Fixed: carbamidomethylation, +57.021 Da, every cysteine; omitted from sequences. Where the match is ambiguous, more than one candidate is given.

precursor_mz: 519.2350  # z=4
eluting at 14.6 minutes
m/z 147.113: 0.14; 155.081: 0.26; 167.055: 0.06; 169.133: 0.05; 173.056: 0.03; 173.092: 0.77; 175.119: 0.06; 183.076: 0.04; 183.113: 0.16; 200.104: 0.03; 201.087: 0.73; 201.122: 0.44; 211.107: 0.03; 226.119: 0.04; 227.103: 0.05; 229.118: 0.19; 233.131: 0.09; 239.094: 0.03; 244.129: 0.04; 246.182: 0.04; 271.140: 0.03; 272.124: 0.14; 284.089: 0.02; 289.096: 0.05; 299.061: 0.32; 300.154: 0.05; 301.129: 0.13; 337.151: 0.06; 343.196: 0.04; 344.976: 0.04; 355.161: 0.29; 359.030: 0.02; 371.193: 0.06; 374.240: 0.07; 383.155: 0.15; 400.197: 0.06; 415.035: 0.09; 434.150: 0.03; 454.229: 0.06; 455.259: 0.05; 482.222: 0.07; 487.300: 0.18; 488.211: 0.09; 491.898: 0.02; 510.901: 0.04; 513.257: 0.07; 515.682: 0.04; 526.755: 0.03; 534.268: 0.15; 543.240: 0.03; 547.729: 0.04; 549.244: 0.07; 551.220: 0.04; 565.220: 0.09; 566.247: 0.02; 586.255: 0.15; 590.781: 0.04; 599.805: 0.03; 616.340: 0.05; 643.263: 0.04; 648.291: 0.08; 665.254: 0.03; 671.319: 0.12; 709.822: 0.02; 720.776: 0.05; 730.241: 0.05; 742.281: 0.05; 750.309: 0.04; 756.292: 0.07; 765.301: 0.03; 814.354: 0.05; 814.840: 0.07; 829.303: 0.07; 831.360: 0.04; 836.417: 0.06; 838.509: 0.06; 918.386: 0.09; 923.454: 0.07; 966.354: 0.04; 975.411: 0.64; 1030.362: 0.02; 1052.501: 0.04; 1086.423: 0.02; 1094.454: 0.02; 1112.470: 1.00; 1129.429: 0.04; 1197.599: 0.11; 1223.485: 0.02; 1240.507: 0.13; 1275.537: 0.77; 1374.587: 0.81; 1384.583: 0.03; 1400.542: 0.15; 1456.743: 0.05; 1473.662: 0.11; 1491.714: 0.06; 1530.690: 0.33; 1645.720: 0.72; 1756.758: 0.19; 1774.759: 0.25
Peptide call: AEVEN[Deamidated]GVVYHGSCHCGAVK
Assignment confidence: 75%
Other candidates: something else (25%)
Explained peaks:
  147.113 y(1)+
  246.182 y(2)+
  374.240 y(4)+
  534.268 y(5)+
  671.319 y(6)+
  831.360 y(7)+
  918.386 y(8)+
  975.411 y(9)+
  488.211 y(9)++
  1112.470 y(10)+
  1275.537 y(11)+
  1374.587 y(12)+
  1473.662 y(13)+
  491.898 y(13)+++
  1530.690 y(14)+
  510.901 y(14)+++
  1645.720 y(15)+
  549.244 y(15)+++
  1774.759 y(16)+
  201.087 b(2)+
  300.154 b(3)+
  643.263 b(18)+++
  1094.454 y(10)-H2O+
  547.729 y(10)-H2O++
  814.354 y(15)-H2O++
  814.840 y(15)-NH3++
  1756.758 y(16)-H2O+
  183.076 b(2)-H2O+
  173.092 a(2)+
  173.056 int(N[Deamidated]G)
  201.122 int(EV-CO)
  211.107 int(EV-H2O)
  229.118 int(EV)
  272.124 int(N[Deamidated]GV)
  289.096 int(CGA)
  301.129 int(YH)
  371.193 int(N[Deamidated]GVV)
  400.197 int(VYH)

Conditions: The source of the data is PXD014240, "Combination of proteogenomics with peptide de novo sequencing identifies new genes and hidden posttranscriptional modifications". The origin of the sample is Sordaria macrospora. Sample conditions: strain: R19027 (wild type); genotype: wild type; genome: PRJNA391581; material: mycelium; time: 7 days; medium: BMM liquid medium; method: trypsin digestion, pH 8. The digesting enzyme was trypsin.